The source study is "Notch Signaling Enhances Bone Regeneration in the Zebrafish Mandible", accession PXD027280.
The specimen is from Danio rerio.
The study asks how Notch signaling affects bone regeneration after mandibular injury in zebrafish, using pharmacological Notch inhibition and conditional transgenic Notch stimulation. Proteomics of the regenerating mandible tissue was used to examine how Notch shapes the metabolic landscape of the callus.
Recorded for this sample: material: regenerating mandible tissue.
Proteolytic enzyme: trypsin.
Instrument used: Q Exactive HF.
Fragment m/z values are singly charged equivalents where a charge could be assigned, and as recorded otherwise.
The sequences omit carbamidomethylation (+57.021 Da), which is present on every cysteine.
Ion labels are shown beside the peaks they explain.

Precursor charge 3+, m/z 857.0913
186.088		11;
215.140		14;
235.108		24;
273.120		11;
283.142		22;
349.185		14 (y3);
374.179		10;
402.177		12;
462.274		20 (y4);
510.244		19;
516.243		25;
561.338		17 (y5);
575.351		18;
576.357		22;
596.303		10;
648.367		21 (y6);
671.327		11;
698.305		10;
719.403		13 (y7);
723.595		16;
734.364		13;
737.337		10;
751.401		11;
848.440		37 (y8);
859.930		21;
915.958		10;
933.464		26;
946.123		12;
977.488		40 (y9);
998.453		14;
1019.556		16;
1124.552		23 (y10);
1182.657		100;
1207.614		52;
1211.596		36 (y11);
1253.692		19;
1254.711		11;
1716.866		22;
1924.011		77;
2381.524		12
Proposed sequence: YGLSAYYGSLLGLSFEEASVLSSR (highly likely)
Modifications: none; Monoisotopic mass: 2568.2748 Da; Error: -8.8 ppm; Matched intensity: 25%; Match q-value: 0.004; From protein: Vitamin D-binding protein (gc, A0A0R4ITN2); Position in protein: 232-255; Species: Danio rerio; Neutral mass: 2568.252 Da; Stretches of unproven order: Y1-L13, S22-R24